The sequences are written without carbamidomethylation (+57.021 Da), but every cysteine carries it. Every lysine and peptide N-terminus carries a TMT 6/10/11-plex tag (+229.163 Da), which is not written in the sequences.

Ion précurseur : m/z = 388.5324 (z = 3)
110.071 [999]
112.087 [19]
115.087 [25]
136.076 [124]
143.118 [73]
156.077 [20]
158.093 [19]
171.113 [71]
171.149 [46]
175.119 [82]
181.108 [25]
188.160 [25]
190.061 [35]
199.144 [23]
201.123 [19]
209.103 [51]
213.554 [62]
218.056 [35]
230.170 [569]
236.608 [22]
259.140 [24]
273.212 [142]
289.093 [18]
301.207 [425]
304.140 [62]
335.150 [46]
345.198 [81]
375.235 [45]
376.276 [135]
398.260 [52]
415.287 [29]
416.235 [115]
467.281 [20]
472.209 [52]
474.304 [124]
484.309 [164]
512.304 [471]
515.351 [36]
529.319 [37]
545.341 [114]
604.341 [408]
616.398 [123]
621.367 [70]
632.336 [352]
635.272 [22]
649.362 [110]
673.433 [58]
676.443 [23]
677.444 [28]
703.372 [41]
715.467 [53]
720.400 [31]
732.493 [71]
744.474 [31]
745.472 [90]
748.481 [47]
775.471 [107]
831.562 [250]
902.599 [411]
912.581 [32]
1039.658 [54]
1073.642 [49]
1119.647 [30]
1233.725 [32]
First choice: DAIYHCR [0.95]
Mods: only the fixed ones
Monoisotopic mass: 1162.5756 Da
Error: -0.2 ppm
Intensity explained: 31%
Bond coverage: 6 of 6
Organism: Homo sapiens
Order taken from the database: none
Marked peaks: 110.071 Imm-H | 112.087 Imm-R-17 | 136.076 Imm-Y | 158.093 y1-17 | 175.119 y1 | 230.170 cleaved tag | 236.608 y3(2+) | 335.150 y2 | 345.198 b1 | 416.235 b2 | 472.209 y3 | 529.319 b3 | 635.272 y4

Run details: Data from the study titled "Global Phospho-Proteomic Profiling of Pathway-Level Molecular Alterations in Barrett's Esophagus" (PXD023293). The sample analysed here came from Homo sapiens. Sample details: material: esophageal biopsy; multiplexed: Barrett's esophagus, paired adjacent normal and non-Barrett's control biopsies. The proteins underwent trypsin digestion. Which instrument? Q Exactive HF-X. The peak lists were processed by MaxQuant, which moves fragments of known charge to their 1+ m/z.